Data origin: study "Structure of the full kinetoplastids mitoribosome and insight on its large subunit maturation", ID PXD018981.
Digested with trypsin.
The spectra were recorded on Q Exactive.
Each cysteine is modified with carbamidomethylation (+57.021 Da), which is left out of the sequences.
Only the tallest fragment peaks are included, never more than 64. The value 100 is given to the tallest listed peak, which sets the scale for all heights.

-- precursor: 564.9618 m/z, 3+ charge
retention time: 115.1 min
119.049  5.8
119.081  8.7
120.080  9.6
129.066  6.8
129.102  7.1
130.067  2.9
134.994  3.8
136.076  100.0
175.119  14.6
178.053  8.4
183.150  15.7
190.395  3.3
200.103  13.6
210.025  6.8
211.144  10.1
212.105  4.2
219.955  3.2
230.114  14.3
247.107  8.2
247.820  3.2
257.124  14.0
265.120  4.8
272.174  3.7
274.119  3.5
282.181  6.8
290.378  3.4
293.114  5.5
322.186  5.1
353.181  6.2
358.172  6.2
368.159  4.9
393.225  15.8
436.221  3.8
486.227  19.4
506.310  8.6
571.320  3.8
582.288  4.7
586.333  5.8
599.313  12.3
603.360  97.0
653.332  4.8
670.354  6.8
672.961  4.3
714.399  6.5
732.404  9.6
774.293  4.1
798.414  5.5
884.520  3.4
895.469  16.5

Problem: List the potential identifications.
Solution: TQQQLAQYEPLAFR - 99%

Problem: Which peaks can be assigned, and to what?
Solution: 120.080 is immonium F | 136.076 is immonium Y | 175.119 is y_1 | 183.150 is int. PL-CO | 200.103 is int. AQ | 211.144 is int. PL | 212.105 is b_2-H2O | 230.114 is b_2 | 257.124 is int. QQ | 265.120 is int. YE-CO | 282.181 is int. PLA | 293.114 is int. YE | 322.186 is y_2 | 358.172 is b_3 | 393.225 is y_3 | 486.227 is b_4 | 506.310 is y_4 | 571.320 is a_5 | 582.288 is b_5-NH3 | 586.333 is y_5-NH3 | 599.313 is b_5 | 603.360 is y_5 | 653.332 is b_6-NH3 | 670.354 is b_6 | 714.399 is y_6-H2O | 732.404 is y_6 | 798.414 is b_7 | 895.469 is y_7

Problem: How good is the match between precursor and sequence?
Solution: By calculation the m/z is 564.9616, which means an error of +0.3 ppm.

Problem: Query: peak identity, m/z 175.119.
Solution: m/z 175.119, ion y_1, the last residue (R), charge 1+.

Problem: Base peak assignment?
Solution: The peak at m/z 136.076 comes from immonium Y, that is, the immonium ion of tyrosine.

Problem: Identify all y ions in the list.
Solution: y1, y2, y3, y4, y5, y6 and y7.